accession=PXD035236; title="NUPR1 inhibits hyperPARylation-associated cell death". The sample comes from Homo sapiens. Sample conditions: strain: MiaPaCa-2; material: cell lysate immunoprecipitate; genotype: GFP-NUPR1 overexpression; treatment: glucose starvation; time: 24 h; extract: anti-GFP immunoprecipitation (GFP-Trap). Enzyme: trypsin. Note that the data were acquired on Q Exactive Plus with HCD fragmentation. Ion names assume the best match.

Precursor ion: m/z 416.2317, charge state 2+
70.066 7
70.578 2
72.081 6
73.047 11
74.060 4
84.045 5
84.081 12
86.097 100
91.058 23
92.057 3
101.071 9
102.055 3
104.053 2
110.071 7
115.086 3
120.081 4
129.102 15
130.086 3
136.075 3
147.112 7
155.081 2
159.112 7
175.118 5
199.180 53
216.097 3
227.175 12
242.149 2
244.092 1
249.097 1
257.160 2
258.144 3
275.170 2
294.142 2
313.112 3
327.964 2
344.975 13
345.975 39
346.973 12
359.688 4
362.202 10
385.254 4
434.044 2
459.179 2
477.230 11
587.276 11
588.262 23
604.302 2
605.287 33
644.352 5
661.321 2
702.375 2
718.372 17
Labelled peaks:
147.11: y1
275.17: y2
362.20: y3
477.23: y4
605.29: y5
718.37: y6
359.69: y6(2+)
227.18: b2
129.10: y1-H2O
130.09: y1-NH3
257.16: y2-H2O
258.14: y2-NH3
587.28: y5-H2O
588.26: y5-NH3
294.14: y5-H2O(2+)
199.18: a2
216.10: SQ internal
242.15: LQ internal
244.09: QD internal
459.18: QDSQ internal
84.05: imm. Q-NH3
84.08: imm. K-NH3
86.10: imm. L/I
101.07: imm. Q
Leading candidate: LLQDSQK
Estimated confidence: very strong
Chemical formula: C35H62N10O13; Error: -1.1 ppm; Matched intensity: 66%; Cleavages seen: 6 of 6; Organism: Homo sapiens; Order not fixed by the main ion series: none